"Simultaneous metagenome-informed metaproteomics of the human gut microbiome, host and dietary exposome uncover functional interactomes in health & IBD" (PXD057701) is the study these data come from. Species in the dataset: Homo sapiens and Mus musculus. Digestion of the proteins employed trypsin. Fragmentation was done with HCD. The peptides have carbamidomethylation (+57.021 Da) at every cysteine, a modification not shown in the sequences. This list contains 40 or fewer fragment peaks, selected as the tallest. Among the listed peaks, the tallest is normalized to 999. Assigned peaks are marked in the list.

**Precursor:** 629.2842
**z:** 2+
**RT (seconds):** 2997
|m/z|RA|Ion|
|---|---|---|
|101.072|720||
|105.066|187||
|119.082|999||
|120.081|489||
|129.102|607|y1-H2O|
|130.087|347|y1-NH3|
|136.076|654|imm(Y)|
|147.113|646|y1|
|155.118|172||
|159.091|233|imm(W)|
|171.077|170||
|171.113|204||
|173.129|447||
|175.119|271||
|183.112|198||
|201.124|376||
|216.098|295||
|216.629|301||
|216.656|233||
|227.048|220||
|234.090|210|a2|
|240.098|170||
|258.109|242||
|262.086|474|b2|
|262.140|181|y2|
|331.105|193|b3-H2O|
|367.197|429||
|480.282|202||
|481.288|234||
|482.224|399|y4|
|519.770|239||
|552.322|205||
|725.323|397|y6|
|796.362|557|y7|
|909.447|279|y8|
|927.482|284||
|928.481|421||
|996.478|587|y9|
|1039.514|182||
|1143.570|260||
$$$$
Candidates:
1) TCSIAGWGYDK | 99%
Modified residues: only the fixed ones
Molecular formula: C55H80N14O18S
Bonds covered: 7 of 10
Measured neutral mass: 1256.554 Da
Stretches of unproven order: T1-C2, G6-W7, G8-Y9